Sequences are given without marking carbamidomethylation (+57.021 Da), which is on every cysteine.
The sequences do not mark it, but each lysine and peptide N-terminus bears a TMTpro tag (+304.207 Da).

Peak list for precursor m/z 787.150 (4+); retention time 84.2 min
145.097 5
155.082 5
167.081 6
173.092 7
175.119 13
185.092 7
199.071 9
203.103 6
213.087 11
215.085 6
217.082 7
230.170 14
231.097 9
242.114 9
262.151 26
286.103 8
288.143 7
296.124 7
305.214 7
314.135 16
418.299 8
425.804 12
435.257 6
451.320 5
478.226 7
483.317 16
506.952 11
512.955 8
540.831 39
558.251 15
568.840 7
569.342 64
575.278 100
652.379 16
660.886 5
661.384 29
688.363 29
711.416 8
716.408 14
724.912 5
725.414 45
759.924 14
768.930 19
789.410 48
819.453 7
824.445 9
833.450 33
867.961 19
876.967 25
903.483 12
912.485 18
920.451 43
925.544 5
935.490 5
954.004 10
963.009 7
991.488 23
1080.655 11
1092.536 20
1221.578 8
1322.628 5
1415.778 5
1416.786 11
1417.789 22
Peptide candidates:
- IKDDGPSQSESATETAMTLPSESR (99%)
Formula: C118[13C]14H219N31[15N]4O50S
Calculated mass: 3144.5742 Da
Share of listed intensity explained: 86%
Backbone bonds with an ion: 21 of 23
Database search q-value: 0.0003
Protein's organism: Homo sapiens
Residues the ladder does not order: P6-S7, S21-E22
Peak identities: [(175.119, "y1"), (262.151, "y2"), (478.226, "y4"), (575.278, "y5"), (288.143, "y5++"), (688.363, "y6"), (789.410, "y7"), (920.451, "y8"), (991.488, "y9"), (1092.536, "y10"), (1221.578, "y11"), (1322.628, "y12"), (418.299, "b1"), (425.804, "b2++"), (483.317, "b3++"), (1080.655, "b4"), (540.831, "b4++"), (569.342, "b5++"), (661.384, "b7++"), (725.414, "b8++"), (768.930, "b9++"), (833.450, "b10++"), (876.967, "b11++"), (912.485, "b12++"), (963.009, "b13++"), (558.251, "y5-NH3"), (652.379, "b7-H2O++"), (716.408, "b8-H2O++"), (759.924, "b9-H2O++"), (824.445, "b10-H2O++"), (867.961, "b11-H2O++"), (903.483, "b12-H2O++"), (954.004, "b13-H2O++"), (145.097, "int AT-CO"), (155.082, "int GP"), (167.081, "int PS-H2O"), (173.092, "int AT"), (185.092, "int PS"), (199.071, "int SE-H2O"), (203.103, "int TE-CO"), (213.087, "int TE-H2O"), (217.082, "int SE"), (231.097, "int TE"), (242.114, "int GPS"), (296.124, "int PSE-H2O"), (314.135, "int PSE"), (305.214, "cleaved tag")]

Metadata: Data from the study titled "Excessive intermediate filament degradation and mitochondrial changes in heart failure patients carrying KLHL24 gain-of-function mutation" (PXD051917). In terms of species, the sample is from Homo sapiens. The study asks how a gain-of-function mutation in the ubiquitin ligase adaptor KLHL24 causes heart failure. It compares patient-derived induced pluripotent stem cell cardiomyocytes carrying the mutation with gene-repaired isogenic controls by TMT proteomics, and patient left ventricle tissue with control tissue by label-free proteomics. Proteolysis: trypsin. Fragmentation by HCD; spectra measured on Orbitrap Exploris 480.